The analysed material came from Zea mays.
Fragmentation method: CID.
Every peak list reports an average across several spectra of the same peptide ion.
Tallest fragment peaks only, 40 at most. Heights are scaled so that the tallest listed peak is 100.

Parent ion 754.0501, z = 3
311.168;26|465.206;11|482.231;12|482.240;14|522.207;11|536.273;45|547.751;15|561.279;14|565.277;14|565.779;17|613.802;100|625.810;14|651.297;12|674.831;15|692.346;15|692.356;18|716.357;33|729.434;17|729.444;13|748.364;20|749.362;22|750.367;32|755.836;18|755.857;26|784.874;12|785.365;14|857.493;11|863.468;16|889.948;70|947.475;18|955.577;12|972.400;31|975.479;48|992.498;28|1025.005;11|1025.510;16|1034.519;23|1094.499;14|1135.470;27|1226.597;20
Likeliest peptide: NPVGNPLAGVDPHEIVDTRPY
Match probability: 0.99
Not ruled out: -
Modified residues: none
Elemental formula: C100H154N28O32
Calculated monoisotopic mass: 2259.1284 Da
Matched intensity: 71%
Cleavages seen: 12 of 20
Protein's organism: Zea mays
Fragment ions: b3 (311.168), b5-NH3 (465.206), b5 (482.240), y4 (536.273), b6-H2O (561.279), y9²⁺ (565.277), y9²⁺+i (565.779), y10²⁺ (613.802), b13-H2O²⁺ (625.810), y5 (651.297), b7 (692.356), precursor-NH3³⁺ (748.364), y13²⁺ (749.362), y6 (750.367), b15²⁺ (755.857), y14²⁺ (784.874), y14²⁺+i (785.365), y7 (863.468), y16²⁺ (889.948), y18²⁺ (975.479), y8 (992.498), y19²⁺ (1025.005), y19²⁺+i (1025.510), b11 (1034.519), y10 (1226.597)